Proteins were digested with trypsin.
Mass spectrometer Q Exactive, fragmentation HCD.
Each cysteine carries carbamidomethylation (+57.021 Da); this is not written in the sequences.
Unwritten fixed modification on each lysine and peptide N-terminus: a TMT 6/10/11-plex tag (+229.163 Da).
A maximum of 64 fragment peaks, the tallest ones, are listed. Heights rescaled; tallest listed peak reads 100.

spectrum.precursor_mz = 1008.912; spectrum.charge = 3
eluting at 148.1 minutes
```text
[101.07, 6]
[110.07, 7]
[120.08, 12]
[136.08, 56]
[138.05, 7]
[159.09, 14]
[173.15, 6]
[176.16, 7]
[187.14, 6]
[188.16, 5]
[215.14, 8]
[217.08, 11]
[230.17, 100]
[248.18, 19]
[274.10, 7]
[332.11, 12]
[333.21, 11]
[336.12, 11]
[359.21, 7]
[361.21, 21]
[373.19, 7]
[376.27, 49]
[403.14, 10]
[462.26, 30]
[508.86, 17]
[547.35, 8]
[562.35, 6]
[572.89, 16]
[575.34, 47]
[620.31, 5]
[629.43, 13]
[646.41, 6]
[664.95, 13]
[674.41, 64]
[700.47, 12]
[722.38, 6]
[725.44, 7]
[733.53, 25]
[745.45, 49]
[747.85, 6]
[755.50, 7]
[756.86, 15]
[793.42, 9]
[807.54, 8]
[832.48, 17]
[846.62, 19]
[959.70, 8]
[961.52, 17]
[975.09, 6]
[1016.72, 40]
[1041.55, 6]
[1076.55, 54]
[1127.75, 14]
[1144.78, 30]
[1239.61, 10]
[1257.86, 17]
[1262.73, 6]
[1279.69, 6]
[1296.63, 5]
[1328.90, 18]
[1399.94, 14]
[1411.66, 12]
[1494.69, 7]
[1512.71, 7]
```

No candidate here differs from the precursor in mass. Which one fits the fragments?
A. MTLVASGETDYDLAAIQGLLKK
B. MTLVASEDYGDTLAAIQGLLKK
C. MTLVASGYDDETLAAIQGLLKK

The answer is B, MTLVASEDYGDTLAAIQGLLKK.

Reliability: confident
Annotated peaks: intact tag (230.17), b4 (674.41), Y immonium (136.08), b8 (1076.55), b5 (745.45), y1 (376.27), b3 (575.34), y5 (1016.72), y6 (1144.78), b2 (462.26), y2 (733.53), b1 (361.21), y3 (846.62), y8 (1328.90), b7 (961.52), b6 (832.48), y5^2 (508.86), y7 (1257.86), y6^2 (572.89), y6-NH3 (1127.75), y9 (1399.94), y7^2 (629.43), y8^2 (664.95), b11 (1411.66), internal SED (332.11), y9^2 (700.47), internal DYG (336.12), internal SE (217.08), a1 (333.21), b9 (1239.61), internal ASED (403.14), internal TL (215.14), y4 (959.70), a3 (547.35), y11^2 (807.54), internal GDT (274.10), b12 (1512.71), b12-H2O (1494.69), internal TL-CO (187.14), Q immonium (101.07), y14^2 (975.09), a4 (646.41), b10 (1296.63)